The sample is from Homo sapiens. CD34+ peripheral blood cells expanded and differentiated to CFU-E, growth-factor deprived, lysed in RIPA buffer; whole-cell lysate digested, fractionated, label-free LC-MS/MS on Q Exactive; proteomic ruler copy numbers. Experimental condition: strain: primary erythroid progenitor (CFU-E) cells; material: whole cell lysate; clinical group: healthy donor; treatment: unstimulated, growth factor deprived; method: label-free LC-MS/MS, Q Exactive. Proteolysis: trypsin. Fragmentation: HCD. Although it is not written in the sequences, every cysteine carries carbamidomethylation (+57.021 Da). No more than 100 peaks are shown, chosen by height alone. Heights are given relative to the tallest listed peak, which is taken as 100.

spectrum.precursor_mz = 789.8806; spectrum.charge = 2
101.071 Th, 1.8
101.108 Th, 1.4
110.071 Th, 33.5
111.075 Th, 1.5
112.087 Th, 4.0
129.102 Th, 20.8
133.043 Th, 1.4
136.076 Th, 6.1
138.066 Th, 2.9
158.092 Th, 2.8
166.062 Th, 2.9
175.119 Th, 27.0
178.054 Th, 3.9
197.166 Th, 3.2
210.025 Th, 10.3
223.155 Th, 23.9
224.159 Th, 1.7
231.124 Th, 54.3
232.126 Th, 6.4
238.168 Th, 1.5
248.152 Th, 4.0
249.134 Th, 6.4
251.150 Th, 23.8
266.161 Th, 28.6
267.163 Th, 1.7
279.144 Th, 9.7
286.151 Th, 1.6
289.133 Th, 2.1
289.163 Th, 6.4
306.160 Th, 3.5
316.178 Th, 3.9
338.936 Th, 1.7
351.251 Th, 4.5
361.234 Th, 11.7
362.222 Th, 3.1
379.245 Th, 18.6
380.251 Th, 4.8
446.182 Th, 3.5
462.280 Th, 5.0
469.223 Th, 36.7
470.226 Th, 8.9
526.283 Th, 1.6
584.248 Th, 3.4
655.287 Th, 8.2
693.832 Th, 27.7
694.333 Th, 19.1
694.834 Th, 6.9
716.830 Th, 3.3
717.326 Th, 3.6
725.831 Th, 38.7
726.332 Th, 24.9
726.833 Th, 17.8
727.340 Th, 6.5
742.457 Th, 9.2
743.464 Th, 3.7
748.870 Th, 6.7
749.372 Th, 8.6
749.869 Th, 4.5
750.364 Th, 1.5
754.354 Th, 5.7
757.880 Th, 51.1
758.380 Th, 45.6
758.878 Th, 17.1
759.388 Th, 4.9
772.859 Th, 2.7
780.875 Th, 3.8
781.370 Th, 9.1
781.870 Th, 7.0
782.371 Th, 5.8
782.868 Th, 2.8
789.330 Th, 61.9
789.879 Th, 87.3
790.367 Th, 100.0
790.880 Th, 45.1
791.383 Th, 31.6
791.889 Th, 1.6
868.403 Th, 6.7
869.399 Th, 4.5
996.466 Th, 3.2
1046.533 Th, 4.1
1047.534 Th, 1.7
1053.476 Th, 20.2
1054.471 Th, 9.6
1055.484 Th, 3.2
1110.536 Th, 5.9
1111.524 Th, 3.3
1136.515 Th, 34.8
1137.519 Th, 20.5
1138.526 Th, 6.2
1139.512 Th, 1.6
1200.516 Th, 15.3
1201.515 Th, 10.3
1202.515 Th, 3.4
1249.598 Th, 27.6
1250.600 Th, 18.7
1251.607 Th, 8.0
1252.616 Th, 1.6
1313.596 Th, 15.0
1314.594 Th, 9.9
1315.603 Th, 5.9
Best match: KHIM(+15.99)GQNVADYMR (0.99)
Chemical formula: C66H107N21O20S2
Monoisotopic mass: 1577.7443 Da
Mass error: +1.5 ppm
From protein: Large ribosomal subunit protein uL18 (RPL5, P46777)
Protein positions: 197-209
Organism: Homo sapiens
Residues the ladder does not order: none
Annotated peaks: 789.88 is p++, 757.88 is p-CH4SO++, 758.38 is p-CH4SO++ M+1, 725.83 is y12++, 469.22 is y3, 1136.52 is y10-CH4SO, 110.07 is immonium H, 266.16 is b2, 693.83 is y12-CH4SO++, 1249.60 is y11-CH4SO, 175.12 is y1, 726.33 is y12++ M+1, 223.16 is internal-HI-CO, 251.15 is internal-HI, 1137.52 is y10-CH4SO M+1, 1053.48 is y9, 694.33 is y12-CH4SO++ M+1, 1250.60 is y11-CH4SO M+1, 379.25 is b3, 726.83 is y12++ M+2, 758.88 is p-CH4SO++ M+2, 1200.52 is y10, 1313.60 is y11, 361.23 is b3-H2O, 1201.52 is y10 M+1, 1314.59 is y11 M+1, 1054.47 is y9 M+1, 781.37 is p-NH3++, 470.23 is y3 M+1, 655.29 is y5, 1251.61 is y11-CH4SO M+2, 781.87 is p-NH3++ M+1, 694.83 is y12-CH4SO++ M+2, 868.40 is y7, 727.34 is y12++ M+3, 249.13 is b2-NH3, 1138.53 is y10-CH4SO M+2, 136.08 is immonium Y, 1110.54 is b10, 1315.60 is y11 M+2, 782.37 is p-NH3++ M+2, 754.35 is y6, 462.28 is b4-CH4SO, 380.25 is b3 M+1, 351.25 is a3, 869.40 is y7 M+1, 1046.53 is b10-CH4SO, 112.09 is immonium R-NH3, 248.15 is b2-H2O, 780.88 is p-H2O++, 717.33 is y12-NH3++, 306.16 is y2, 584.25 is y4, 1202.52 is y10 M+2, 716.83 is y12-H2O++, 996.47 is y8, 362.22 is b3-NH3, 158.09 is y1-NH3, 782.87 is p-NH3++ M+3, 289.13 is y2-NH3, 101.07 is immonium Q, 267.16 is b2 M+1, 224.16 is internal-HI-CO M+1, 1047.53 is b10-CH4SO M+1, 526.28 is b4, 1252.62 is y11-CH4SO M+3, 111.08 is immonium H M+1, 238.17 is a2, 101.11 is a1